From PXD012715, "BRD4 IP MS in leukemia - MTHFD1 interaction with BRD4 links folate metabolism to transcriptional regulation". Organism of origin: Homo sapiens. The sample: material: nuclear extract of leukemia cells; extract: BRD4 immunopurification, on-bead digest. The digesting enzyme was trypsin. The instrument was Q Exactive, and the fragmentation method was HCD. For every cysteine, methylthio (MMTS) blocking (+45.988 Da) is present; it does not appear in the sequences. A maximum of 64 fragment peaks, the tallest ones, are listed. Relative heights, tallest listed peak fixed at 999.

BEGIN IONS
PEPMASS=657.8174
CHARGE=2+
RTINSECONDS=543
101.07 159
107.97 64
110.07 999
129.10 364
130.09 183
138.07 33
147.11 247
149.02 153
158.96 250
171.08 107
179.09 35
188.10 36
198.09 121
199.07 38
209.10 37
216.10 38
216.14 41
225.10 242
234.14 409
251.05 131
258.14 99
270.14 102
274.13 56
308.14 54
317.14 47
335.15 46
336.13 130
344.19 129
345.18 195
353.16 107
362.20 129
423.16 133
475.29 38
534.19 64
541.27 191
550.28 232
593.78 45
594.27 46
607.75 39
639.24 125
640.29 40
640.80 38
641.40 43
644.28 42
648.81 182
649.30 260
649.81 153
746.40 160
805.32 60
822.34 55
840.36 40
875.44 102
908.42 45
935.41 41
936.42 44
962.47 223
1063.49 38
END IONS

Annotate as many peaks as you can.
110.07 = immonium H, 234.14 = y2, 129.10 = y1-H2O, 649.30 = precursor-NH3 2+, 147.11 = y1, 225.10 = int. SH, 550.28 = y10 2+, 962.47 = y9, 345.18 = y3-NH3, 541.27 = y10-H2O 2+, 130.09 = y1-NH3, 648.81 = precursor-H2O 2+, 746.40 = y7, 101.07 = a1, 423.16 = b4-NH3, 336.13 = b3-NH3, 344.19 = y3-H2O, 362.20 = y3, 639.24 = b6-NH3, 198.09 = b2-H2O, 353.16 = b3, 875.44 = y8, 822.34 = b8-H2O, 335.15 = b3-H2O, 593.78 = y11 2+, 936.42 = b9-NH3, 216.14 = y2-H2O, 935.41 = b9-H2O, 840.36 = b8, 475.29 = y4, 199.07 = b2-NH3, 1063.49 = b10-H2O, 216.10 = b2, 188.10 = a2

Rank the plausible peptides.
QSHSESPSLQSK (confidence 0.99)